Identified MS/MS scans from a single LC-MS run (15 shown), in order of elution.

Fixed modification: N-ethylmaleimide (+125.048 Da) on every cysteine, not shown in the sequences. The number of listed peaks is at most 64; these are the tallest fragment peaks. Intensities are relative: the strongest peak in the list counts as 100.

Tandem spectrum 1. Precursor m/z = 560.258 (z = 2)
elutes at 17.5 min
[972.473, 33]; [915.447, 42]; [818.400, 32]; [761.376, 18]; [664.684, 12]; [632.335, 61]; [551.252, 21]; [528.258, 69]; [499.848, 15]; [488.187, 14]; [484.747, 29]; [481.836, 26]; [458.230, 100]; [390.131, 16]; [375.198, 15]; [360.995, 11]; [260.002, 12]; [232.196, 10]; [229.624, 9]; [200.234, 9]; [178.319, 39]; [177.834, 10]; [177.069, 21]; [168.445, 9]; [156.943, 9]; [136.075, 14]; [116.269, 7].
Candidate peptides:
- M[Oxidation]GPGEGTVAER - high
Modifications: oxidation on M1
Elemental formula: C44H74N14O18S
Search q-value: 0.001
Peaks accounted for: 375.198 (y3), 632.335 (y6), 761.376 (y7), 818.400 (y8), 915.447 (y9), 458.230 (y9²⁺), 972.473 (y10), 177.069 (a2), 528.258 (parent-CH4SO²⁺), 551.252 (parent-H2O²⁺)

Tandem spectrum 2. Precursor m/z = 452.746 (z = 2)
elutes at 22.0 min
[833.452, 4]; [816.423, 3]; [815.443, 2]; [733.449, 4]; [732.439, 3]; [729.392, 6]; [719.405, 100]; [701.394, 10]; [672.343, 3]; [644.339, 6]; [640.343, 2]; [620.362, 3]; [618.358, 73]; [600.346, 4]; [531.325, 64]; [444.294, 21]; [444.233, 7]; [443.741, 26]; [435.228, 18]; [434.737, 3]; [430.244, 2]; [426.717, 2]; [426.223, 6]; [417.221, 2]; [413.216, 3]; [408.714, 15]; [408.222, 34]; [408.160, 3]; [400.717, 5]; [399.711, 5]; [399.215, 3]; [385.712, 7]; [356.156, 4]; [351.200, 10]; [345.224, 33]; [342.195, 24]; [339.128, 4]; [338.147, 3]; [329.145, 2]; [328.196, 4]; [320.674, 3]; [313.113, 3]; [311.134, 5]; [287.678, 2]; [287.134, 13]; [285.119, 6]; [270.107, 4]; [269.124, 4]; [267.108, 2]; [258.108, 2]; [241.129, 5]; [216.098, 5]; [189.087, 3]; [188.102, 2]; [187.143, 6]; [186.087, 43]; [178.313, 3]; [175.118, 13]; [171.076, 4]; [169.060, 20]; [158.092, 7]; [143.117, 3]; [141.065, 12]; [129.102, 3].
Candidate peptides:
- ANTSSVGLR - high
Modifications: none
Elemental formula: C36H65N13O14
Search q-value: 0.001
Protein match: BY PROTMAP: gi|342321617|gb|EGU13550.1| Proteophosphoglycan ppg4 [Rhodotorula glutinis ATCC 204091] (FGENESH: predicted gene_8.97, A0A0K3CMJ6)
Peaks accounted for: 175.118 (y1), 345.224 (y3), 444.294 (y4), 531.325 (y5), 618.358 (y6), 719.405 (y7), 833.452 (y8), 417.221 (y8²⁺), 186.087 (b2), 287.134 (b3), 328.196 (y3-NH3), 600.346 (y6-H2O), 701.394 (y7-H2O), 351.200 (y7-H2O²⁺), 815.443 (y8-H2O), 816.423 (y8-NH3), 408.222 (y8-H2O²⁺), 408.714 (y8-NH3²⁺), 169.060 (b2-NH3), 269.124 (b3-H2O), 270.107 (b3-NH3), 356.156 (b4-H2O), 158.092 (a2), 443.741 (parent-H2O²⁺), 444.233 (parent-NH3²⁺), 171.076 (internal TS-H2O), 188.102 (internal NT-CO), 189.087 (internal TS), 216.098 (internal NT)

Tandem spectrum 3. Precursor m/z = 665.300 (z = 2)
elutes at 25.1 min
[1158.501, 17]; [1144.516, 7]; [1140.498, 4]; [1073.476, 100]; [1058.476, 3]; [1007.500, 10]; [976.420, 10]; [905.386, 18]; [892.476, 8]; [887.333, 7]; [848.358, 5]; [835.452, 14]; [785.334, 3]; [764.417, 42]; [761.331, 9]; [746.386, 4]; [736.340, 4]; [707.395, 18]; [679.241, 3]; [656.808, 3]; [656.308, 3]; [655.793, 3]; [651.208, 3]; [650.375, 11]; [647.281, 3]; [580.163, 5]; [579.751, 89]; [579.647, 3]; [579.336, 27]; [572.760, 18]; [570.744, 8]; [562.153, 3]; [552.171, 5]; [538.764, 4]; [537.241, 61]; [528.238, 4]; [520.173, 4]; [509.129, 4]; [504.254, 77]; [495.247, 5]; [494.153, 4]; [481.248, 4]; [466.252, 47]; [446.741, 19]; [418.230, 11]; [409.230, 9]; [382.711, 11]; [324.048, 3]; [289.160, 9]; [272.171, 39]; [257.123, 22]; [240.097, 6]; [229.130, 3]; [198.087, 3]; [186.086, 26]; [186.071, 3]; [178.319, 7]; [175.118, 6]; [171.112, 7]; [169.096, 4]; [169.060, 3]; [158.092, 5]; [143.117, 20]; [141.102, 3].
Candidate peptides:
- NAAPAGSGGWGDNR - high
Modifications: none
Elemental formula: C54H80N20O20
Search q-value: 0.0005
Peaks accounted for: 175.118 (y1), 289.160 (y2), 647.281 (y5), 761.331 (y7), 848.358 (y8), 905.386 (y9), 976.420 (y10), 1073.476 (y11), 537.241 (y11²⁺), 1144.516 (y12), 572.760 (y12²⁺), 186.086 (b2), 257.123 (b3), 528.238 (y11-H2O²⁺), 169.060 (b2-NH3), 240.097 (b3-NH3), 158.092 (a2), 229.130 (a3)

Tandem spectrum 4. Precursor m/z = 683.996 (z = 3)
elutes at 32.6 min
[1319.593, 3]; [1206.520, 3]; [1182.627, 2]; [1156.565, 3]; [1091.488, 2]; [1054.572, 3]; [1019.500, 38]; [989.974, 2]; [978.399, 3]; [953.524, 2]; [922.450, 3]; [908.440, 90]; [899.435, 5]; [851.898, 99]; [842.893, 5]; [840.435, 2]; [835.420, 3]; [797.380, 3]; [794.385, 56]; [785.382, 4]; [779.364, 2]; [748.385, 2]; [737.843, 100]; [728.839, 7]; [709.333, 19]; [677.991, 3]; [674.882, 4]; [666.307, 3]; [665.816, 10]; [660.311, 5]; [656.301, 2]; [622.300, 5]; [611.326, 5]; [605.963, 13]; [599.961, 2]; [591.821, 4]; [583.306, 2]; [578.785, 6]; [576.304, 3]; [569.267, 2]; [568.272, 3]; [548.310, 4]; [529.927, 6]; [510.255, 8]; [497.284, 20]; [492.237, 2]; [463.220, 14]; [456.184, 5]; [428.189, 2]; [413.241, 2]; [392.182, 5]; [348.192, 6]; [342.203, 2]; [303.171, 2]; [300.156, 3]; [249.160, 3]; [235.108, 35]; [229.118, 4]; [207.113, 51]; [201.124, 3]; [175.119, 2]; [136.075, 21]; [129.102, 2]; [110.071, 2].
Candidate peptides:
- AYLDLGSSSHPSSHNPPQR - high
Modifications: none
Elemental formula: C87H132N28O30
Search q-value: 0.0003
Peaks accounted for: 175.119 (y1), 497.284 (y4), 611.326 (y5), 748.385 (y6), 835.420 (y7), 922.450 (y8), 1019.500 (y9), 510.255 (y9²⁺), 1156.565 (y10), 578.785 (y10²⁺), 622.300 (y11²⁺), 665.816 (y12²⁺), 709.333 (y13²⁺), 737.843 (y14²⁺), 794.385 (y15²⁺), 851.898 (y16²⁺), 568.272 (y16³⁺), 908.440 (y17²⁺), 605.963 (y17³⁺), 989.974 (y18²⁺), 235.108 (b2), 348.192 (b3), 463.220 (b4), 576.304 (b5), 728.839 (y14-H2O²⁺), 785.382 (y15-H2O²⁺), 842.893 (y16-H2O²⁺), 899.435 (y17-H2O²⁺), 207.113 (a2), 548.310 (a5), 677.991 (parent-H2O³⁺), 201.124 (internal LD-CO), 229.118 (internal LD), 342.203 (internal LDL), 392.182 (internal YLD), 110.071 (imm(H)), 136.075 (imm(Y))

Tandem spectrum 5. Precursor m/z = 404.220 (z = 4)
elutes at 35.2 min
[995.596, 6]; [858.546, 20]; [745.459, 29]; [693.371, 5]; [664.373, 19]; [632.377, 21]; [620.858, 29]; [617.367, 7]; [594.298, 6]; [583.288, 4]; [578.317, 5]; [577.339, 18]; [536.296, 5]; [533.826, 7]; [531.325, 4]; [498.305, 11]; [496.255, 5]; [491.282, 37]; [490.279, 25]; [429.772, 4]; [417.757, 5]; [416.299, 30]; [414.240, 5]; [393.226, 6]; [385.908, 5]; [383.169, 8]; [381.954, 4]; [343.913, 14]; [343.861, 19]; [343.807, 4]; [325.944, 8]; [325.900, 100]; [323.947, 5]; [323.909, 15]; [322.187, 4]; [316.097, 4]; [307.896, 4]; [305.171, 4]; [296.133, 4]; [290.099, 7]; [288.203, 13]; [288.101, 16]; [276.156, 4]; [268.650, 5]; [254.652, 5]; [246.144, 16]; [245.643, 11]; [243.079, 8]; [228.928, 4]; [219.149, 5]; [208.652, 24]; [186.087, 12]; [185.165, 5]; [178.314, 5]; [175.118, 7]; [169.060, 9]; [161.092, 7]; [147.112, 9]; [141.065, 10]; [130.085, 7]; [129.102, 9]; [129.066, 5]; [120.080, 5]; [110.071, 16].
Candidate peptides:
- ANTSSSAHILTDLRK - high
Modifications: none
Elemental formula: C67H116N22O24
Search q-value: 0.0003
Peaks accounted for: 147.112 (y1), 416.299 (y3), 208.652 (y3²⁺), 531.325 (y4), 632.377 (y5), 745.459 (y6), 858.546 (y7), 429.772 (y7²⁺), 995.596 (y8), 498.305 (y8²⁺), 533.826 (y9²⁺), 577.339 (y10²⁺), 620.858 (y11²⁺), 414.240 (y11³⁺), 664.373 (y12²⁺), 186.087 (b2), 129.102 (y1-H2O), 130.085 (y1-NH3), 169.060 (b2-NH3), 322.187 (internal AHI), 383.169 (internal SSAH), 110.071 (imm(H))

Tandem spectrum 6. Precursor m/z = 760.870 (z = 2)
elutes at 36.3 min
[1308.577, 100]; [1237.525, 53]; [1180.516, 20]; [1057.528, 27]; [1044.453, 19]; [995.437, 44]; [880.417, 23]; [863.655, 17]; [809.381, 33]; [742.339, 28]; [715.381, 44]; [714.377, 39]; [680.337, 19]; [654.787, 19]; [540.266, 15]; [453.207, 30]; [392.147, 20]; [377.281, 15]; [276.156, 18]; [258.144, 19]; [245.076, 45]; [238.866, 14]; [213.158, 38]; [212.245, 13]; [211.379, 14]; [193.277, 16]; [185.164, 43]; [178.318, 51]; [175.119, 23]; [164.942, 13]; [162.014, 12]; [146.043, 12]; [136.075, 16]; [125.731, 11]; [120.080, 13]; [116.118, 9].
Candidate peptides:
- LVAGGQDAEQVYDR - high
Modifications: none
Elemental formula: C64H101N19O24
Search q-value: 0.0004
Peaks accounted for: 175.119 (y1), 453.207 (y3), 680.337 (y5), 809.381 (y6), 880.417 (y7), 995.437 (y8), 1180.516 (y10), 1237.525 (y11), 1308.577 (y12), 654.787 (y12²⁺), 213.158 (b2), 185.164 (a2), 136.075 (imm(Y))

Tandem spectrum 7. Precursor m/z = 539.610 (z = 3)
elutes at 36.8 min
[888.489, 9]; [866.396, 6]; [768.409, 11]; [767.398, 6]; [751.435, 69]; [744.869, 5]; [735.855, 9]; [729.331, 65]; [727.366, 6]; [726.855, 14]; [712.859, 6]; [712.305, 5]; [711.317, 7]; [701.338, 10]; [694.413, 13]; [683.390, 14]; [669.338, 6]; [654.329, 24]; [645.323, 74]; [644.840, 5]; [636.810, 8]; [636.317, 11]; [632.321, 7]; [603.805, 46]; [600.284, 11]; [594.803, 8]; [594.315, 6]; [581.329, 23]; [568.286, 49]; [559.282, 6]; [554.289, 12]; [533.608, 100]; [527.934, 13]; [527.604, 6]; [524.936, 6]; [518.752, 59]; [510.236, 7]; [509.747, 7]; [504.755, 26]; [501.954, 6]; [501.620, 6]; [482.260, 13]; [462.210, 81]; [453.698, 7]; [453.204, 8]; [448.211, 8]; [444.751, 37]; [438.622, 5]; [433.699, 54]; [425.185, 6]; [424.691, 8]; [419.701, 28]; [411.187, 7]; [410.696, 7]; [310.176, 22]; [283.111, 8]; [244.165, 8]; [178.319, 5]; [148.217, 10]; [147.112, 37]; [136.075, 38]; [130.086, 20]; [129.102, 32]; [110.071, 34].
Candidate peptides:
- QREWEHGLVATYK - high
Modifications: none
Elemental formula: C73H109N21O21
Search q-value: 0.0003
Peaks accounted for: 147.112 (y1), 310.176 (y2), 482.260 (y4), 581.329 (y5), 694.413 (y6), 751.435 (y7), 888.489 (y8), 444.751 (y8²⁺), 600.284 (b4), 729.331 (b5), 866.396 (b6), 433.699 (b6²⁺), 462.210 (b7²⁺), 518.752 (b8²⁺), 568.286 (b9²⁺), 603.805 (b10²⁺), 654.329 (b11²⁺), 735.855 (b12²⁺), 129.102 (y1-H2O), 130.086 (y1-NH3), 711.317 (b5-H2O), 712.305 (b5-NH3), 424.691 (b6-H2O²⁺), 425.185 (b6-NH3²⁺), 453.204 (b7-H2O²⁺), 453.698 (b7-NH3²⁺), 509.747 (b8-H2O²⁺), 510.236 (b8-NH3²⁺), 559.282 (b9-H2O²⁺), 594.803 (b10-H2O²⁺), 645.323 (b11-H2O²⁺), 726.855 (b12-H2O²⁺), 701.338 (a5), 533.608 (parent-H2O³⁺), 110.071 (imm(H)), 136.075 (imm(Y))

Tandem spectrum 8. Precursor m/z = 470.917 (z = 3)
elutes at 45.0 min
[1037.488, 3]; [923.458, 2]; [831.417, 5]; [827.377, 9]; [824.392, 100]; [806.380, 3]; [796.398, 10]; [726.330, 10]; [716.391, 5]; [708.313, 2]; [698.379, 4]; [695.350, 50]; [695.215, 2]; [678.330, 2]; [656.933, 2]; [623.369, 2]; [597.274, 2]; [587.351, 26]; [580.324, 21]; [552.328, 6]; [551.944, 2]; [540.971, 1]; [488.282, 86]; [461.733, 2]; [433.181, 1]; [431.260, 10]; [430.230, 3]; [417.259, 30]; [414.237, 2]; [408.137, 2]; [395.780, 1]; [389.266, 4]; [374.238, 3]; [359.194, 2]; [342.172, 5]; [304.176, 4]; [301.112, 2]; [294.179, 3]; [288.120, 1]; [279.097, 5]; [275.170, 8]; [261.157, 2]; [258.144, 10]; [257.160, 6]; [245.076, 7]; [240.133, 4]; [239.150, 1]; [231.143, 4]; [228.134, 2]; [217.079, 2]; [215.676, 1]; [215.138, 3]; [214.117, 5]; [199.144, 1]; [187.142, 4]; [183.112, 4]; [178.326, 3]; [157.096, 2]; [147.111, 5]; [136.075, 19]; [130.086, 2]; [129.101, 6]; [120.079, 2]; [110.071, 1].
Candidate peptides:
- RFLYDEVGGVQK - high
Modifications: none
Elemental formula: C64H99N17O19
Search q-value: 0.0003
Peaks accounted for: 147.111 (y1), 275.170 (y2), 374.238 (y3), 431.260 (y4), 488.282 (y5), 587.351 (y6), 294.179 (y6²⁺), 716.391 (y7), 831.417 (y8), 304.176 (b2), 417.259 (b3), 580.324 (b4), 695.350 (b5), 824.392 (b6), 923.458 (b7), 129.101 (y1-H2O), 130.086 (y1-NH3), 257.160 (y2-H2O), 258.144 (y2-NH3), 414.237 (y4-NH3), 698.379 (y7-H2O), 806.380 (b6-H2O), 389.266 (a3), 552.328 (a4), 796.398 (a6), 157.096 (internal VG), 214.117 (internal VGG), 217.079 (internal DE-CO), 228.134 (internal VQ), 245.076 (internal DE), 261.157 (internal FL), 279.097 (internal YD), 408.137 (internal YDE), 120.079 (imm(F)), 136.075 (imm(Y))

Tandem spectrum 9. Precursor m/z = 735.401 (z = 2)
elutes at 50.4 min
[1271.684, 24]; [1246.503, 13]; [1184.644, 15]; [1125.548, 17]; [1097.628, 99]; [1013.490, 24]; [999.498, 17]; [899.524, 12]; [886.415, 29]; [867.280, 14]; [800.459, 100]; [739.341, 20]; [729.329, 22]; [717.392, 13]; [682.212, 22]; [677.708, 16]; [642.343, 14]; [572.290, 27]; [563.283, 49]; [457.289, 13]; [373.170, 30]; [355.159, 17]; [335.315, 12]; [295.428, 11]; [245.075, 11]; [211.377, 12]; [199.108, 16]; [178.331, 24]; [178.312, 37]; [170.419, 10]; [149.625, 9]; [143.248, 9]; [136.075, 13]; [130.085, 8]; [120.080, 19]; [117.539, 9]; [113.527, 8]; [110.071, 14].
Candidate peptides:
- TPSSPTVPIAASVSR - fairly high
Modifications: none
Elemental formula: C63H108N18O22
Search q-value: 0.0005
Protein match: BY PROTMAP: gi|472586359|gb|EMS23887.1| 3'-5' exonuclease [Rhodosporidium toruloides NP11] gi|647397553|emb|CDR40663.1| RHTO0S05e05996g1_1 [Rhodosporidium toruloides] (FGENESH: predicted gene_12.103, A0A0K3CN08)
Peaks accounted for: 800.459 (y8), 899.524 (y9), 1097.628 (y11), 1184.644 (y12), 1271.684 (y13), 199.108 (b2), 373.170 (b4), 355.159 (b4-H2O)

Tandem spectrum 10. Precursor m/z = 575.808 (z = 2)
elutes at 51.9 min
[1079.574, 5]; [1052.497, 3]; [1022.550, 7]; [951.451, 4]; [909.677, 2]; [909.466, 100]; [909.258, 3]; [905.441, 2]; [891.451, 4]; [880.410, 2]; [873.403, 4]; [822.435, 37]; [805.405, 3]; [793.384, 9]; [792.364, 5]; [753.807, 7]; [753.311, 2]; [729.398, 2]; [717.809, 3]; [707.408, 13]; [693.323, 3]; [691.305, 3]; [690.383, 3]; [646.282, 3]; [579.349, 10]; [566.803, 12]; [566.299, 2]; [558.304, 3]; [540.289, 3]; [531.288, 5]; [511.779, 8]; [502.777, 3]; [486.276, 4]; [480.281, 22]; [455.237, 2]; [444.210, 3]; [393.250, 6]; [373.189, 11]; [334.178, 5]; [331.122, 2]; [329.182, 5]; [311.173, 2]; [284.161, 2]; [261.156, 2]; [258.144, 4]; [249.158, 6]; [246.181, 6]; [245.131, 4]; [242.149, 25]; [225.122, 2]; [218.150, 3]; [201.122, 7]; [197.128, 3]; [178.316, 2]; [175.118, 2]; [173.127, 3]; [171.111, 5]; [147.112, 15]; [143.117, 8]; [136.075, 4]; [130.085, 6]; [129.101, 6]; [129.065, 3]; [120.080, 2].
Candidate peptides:
- AGLSDQVSFVK - high
Modifications: none
Elemental formula: C51H83N13O17
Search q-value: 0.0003
Peaks accounted for: 147.112 (y1), 246.181 (y2), 393.250 (y3), 480.281 (y4), 579.349 (y5), 707.408 (y6), 822.435 (y7), 909.466 (y8), 455.237 (y8²⁺), 1022.550 (y9), 511.779 (y9²⁺), 1079.574 (y10), 540.289 (y10²⁺), 129.065 (b2), 242.149 (b3), 329.182 (b4), 444.210 (b5), 905.441 (b9), 129.101 (y1-H2O), 130.085 (y1-NH3), 690.383 (y6-NH3), 805.405 (y7-NH3), 891.451 (y8-H2O), 502.777 (y9-H2O²⁺), 531.288 (y10-H2O²⁺), 311.173 (b4-H2O), 566.803 (parent-H2O²⁺), 143.117 (internal GL-CO), 171.111 (internal GL), 173.127 (internal LS-CO), 201.122 (internal LS), 258.144 (internal GLS), 331.122 (internal SDQ), 334.178 (internal VSF), 120.080 (imm(F))

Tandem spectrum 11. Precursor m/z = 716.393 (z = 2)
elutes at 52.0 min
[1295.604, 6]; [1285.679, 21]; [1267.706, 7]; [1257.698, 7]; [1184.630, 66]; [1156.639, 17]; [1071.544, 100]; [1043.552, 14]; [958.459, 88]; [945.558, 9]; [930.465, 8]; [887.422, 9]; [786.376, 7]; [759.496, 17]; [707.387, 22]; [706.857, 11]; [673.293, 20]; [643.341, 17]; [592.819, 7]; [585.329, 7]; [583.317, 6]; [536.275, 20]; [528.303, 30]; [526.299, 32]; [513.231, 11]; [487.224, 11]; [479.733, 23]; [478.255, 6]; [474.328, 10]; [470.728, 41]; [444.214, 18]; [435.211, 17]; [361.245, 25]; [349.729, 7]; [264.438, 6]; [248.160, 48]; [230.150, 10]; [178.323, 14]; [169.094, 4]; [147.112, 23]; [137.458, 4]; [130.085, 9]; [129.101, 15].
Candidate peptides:
- GGRTDADLTAIITK - high
Modifications: none
Elemental formula: C60H106N18O22
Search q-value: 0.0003
Peaks accounted for: 147.112 (y1), 248.160 (y2), 361.245 (y3), 474.328 (y4), 759.496 (y7), 945.558 (y9), 487.224 (b5), 673.293 (b7), 786.376 (b8), 887.422 (b9), 444.214 (b9²⁺), 958.459 (b10), 479.733 (b10²⁺), 1071.544 (b11), 536.275 (b11²⁺), 1184.630 (b12), 592.819 (b12²⁺), 1285.679 (b13), 643.341 (b13²⁺), 129.101 (y1-H2O), 130.085 (y1-NH3), 230.150 (y2-H2O), 1043.552 (y10-NH3), 435.211 (b9-H2O²⁺), 470.728 (b10-H2O²⁺), 930.465 (a10), 1156.639 (a12), 707.387 (parent-H2O²⁺)

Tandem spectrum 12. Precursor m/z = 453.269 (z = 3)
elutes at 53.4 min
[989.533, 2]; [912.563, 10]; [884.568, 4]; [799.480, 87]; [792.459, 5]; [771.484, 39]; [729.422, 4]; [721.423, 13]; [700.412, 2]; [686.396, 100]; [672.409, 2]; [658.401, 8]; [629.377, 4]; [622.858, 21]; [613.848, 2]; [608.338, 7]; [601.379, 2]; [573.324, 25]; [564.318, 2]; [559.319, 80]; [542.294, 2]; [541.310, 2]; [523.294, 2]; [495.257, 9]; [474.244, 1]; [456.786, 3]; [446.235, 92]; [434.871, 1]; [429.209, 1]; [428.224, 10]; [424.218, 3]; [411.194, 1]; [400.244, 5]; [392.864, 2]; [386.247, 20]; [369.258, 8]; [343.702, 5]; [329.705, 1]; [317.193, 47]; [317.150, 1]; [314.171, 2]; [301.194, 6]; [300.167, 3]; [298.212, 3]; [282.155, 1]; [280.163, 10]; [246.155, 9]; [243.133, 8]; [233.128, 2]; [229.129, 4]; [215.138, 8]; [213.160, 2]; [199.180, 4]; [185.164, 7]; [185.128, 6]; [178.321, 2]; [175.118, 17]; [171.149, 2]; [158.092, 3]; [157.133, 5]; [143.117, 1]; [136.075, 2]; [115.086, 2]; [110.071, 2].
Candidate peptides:
- LVRPYGILEAAR - high
Modifications: none
Elemental formula: C62H104N18O16
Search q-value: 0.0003
Peaks accounted for: 175.118 (y1), 246.155 (y2), 317.193 (y3), 446.235 (y4), 559.319 (y5), 280.163 (y5²⁺), 672.409 (y6), 729.422 (y7), 989.533 (y9), 573.324 (y10²⁺), 622.858 (y11²⁺), 213.160 (b2), 369.258 (b3), 629.377 (b5), 686.396 (b6), 343.702 (b6²⁺), 799.480 (b7), 400.244 (b7²⁺), 912.563 (b8), 456.786 (b8²⁺), 158.092 (y1-NH3), 229.129 (y2-NH3), 300.167 (y3-NH3), 428.224 (y4-H2O), 429.209 (y4-NH3), 541.310 (y5-H2O), 542.294 (y5-NH3), 564.318 (y10-H2O²⁺), 613.848 (y11-H2O²⁺), 185.164 (a2), 601.379 (a5), 658.401 (a6), 771.484 (a7), 884.568 (a8), 215.138 (internal LE-CO), 243.133 (internal LE), 314.171 (internal LEA), 474.244 (internal RPYG), 136.075 (imm(Y))

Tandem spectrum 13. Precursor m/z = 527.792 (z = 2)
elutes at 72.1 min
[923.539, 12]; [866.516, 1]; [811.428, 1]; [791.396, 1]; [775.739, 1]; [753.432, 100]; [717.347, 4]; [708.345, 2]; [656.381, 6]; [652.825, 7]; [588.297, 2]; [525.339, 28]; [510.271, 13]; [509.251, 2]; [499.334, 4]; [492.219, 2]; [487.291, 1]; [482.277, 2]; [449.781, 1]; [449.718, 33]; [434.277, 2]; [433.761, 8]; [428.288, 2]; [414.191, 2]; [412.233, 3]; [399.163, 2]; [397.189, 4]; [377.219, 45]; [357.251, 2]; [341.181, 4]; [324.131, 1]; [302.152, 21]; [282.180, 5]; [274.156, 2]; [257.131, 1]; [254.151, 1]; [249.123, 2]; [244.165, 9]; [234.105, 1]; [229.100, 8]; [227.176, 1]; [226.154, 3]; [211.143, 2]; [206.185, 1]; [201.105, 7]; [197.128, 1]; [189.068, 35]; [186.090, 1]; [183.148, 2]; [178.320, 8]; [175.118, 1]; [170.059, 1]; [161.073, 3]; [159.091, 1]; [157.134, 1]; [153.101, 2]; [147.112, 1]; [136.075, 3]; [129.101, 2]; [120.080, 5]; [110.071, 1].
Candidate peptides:
- MGLPMPALPK - high
Modifications: none
Elemental formula: C48H83N11O11S2
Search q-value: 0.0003
Peaks accounted for: 147.112 (y1), 244.165 (y2), 357.251 (y3), 428.288 (y4), 525.339 (y5), 656.381 (y6), 753.432 (y7), 377.219 (y7²⁺), 866.516 (y8), 433.761 (y8²⁺), 923.539 (y9), 189.068 (b2), 302.152 (b3), 811.428 (b8), 129.101 (y1-H2O), 226.154 (y2-H2O), 161.073 (a2), 274.156 (a3), 183.148 (internal LP-CO), 201.105 (internal PM-CO), 211.143 (internal LP), 229.100 (internal PM), 282.180 (internal PAL), 397.189 (internal PMPA), 510.271 (internal PMPAL)

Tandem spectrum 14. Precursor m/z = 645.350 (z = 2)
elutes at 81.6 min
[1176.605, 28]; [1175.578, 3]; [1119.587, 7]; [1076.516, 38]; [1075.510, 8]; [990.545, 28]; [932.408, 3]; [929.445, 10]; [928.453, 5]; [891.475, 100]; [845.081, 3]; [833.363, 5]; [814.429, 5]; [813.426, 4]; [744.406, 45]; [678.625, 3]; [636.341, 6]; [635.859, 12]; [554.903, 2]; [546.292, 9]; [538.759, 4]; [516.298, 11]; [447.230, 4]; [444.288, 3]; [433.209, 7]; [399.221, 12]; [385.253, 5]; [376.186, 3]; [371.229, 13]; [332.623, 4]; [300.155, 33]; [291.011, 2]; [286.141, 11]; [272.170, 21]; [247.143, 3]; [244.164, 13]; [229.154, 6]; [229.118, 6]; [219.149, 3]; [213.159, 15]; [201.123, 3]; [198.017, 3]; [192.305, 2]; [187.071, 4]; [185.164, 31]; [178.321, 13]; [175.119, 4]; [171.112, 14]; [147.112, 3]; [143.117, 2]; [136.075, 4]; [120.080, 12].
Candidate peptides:
- IGEVFVEMIPR - high
Modifications: none
Elemental formula: C59H96N14O16S
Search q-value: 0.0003
Peaks accounted for: 175.119 (y1), 272.170 (y2), 385.253 (y3), 516.298 (y4), 744.406 (y6), 891.475 (y7), 990.545 (y8), 1119.587 (y9), 1176.605 (y10), 171.112 (b2), 300.155 (b3), 399.221 (b4), 546.292 (b5), 143.117 (a2), 371.229 (a4), 636.341 (parent-H2O²⁺), 187.071 (internal GE), 201.123 (internal EV-CO), 219.149 (internal VF-CO), 229.118 (internal EV), 247.143 (internal VF), 286.141 (internal GEV), 376.186 (internal EVF), 433.209 (internal GEVF), 120.080 (imm(F))

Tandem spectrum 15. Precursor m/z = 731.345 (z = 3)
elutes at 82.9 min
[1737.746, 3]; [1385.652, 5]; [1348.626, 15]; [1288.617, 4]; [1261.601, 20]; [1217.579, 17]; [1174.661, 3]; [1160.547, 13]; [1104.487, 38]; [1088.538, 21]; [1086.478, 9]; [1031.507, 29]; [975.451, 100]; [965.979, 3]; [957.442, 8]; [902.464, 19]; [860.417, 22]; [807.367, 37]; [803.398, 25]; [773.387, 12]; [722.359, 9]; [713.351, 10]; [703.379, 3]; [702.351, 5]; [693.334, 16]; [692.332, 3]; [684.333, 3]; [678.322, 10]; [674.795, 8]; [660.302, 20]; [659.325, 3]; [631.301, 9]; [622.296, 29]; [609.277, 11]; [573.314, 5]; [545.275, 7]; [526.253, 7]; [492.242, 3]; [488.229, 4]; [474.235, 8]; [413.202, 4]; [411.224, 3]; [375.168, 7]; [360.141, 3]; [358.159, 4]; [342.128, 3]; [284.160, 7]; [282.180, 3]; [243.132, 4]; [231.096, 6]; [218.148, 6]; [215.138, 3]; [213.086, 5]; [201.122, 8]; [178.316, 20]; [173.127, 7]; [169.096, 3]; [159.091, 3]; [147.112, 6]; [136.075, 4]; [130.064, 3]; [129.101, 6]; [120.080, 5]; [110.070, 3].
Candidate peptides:
- KAEYWEPALEDSLDCVAK - high
Modifications: only the fixed ones
Elemental formula: C98H146N22O33S
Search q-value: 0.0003
Peaks accounted for: 147.112 (y1), 218.148 (y2), 545.275 (y4), 660.302 (y5), 773.387 (y6), 860.417 (y7), 1104.487 (y9), 1288.617 (y11), 1385.652 (y12), 693.334 (y12²⁺), 492.242 (b4), 678.322 (b5), 807.367 (b6), 975.451 (b8), 488.229 (b8²⁺), 1088.538 (b9), 1217.579 (b10), 129.101 (y1-H2O), 201.122 (y2-NH3), 1086.478 (y9-H2O), 684.333 (y12-H2O²⁺), 474.235 (b4-H2O), 957.442 (b8-H2O), 169.096 (internal PA), 215.138 (internal LE-CO), 243.132 (internal LE), 282.180 (internal PAL), 358.159 (internal LED), 411.224 (internal EPAL), 526.253 (internal PALED), 136.075 (imm(Y)), 159.091 (imm(W))

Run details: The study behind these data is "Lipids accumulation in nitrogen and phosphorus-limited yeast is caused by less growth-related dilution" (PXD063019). Species listed for the study: Yarrowia lipolytica and Rhodotorula toruloides. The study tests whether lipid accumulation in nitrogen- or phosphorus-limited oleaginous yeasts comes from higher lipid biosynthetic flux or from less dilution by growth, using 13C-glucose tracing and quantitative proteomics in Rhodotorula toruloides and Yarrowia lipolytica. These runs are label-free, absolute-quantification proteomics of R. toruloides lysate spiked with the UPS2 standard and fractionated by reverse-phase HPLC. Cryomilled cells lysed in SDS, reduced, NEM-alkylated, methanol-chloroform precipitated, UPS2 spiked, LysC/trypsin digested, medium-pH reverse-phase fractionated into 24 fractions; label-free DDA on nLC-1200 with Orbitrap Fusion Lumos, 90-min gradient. Experimental condition: strain: IFO0880; material: cells; method: label-free data-dependent acquisition, Orbitrap Fusion Lumos. Peptides were generated by digestion with trypsin. Fragmentation = HCD.